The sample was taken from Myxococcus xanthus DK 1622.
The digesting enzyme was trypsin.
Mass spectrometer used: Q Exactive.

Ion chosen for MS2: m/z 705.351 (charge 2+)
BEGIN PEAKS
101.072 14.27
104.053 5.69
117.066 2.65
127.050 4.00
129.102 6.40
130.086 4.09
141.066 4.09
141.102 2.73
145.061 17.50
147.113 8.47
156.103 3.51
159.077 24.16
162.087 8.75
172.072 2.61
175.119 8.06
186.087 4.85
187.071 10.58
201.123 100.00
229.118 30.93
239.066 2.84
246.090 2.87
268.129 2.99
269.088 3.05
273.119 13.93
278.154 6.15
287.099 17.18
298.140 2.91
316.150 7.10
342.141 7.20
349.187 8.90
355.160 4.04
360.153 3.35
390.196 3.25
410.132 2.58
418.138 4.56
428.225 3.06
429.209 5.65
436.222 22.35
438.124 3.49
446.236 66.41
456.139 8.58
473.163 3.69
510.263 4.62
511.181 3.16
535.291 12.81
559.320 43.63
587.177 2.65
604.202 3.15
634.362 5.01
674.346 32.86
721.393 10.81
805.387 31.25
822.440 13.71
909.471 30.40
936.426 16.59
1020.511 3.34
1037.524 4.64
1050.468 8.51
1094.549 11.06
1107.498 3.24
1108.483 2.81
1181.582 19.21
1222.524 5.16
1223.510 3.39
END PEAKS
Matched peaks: 147.113 y1 +K, 278.154 y2 +M, 349.187 y3 +A, 436.222 y4 +S, 535.291 y5 +V, 634.362 y6 +V, 721.393 y7 +S, 822.440 y8 +T, 909.471 y9 +S, 1037.524 y10 +Q, 1094.549 y11 +G, 1181.582 y12 +S, 229.118 b2 +DI, 316.150 b3 +S, 129.102 y1-H2O, 130.086 y1-NH3, 446.236 y9-H2O^2, 1020.511 y10-NH3, 510.263 y10-H2O^2, 298.140 b3-H2O, 355.160 b4-H2O, 201.123 a2, 117.066 internal SG-CO, 127.050 internal SG-H2O, 141.066 internal SA-H2O, 145.061 internal SG, 159.077 internal SA, 186.087 internal GQ, 273.119 internal SGQ, 360.153 internal SGQS, 101.072 imm(Q), 104.053 imm(M)
Putative IDs:
1. DISGQSTSVVSAMK - 99%
Share of listed intensity explained: 64% | Bond coverage: 12 of 13 | Precursor neutral mass: 1408.687 Da | Order not shown by the fragments: D1-I2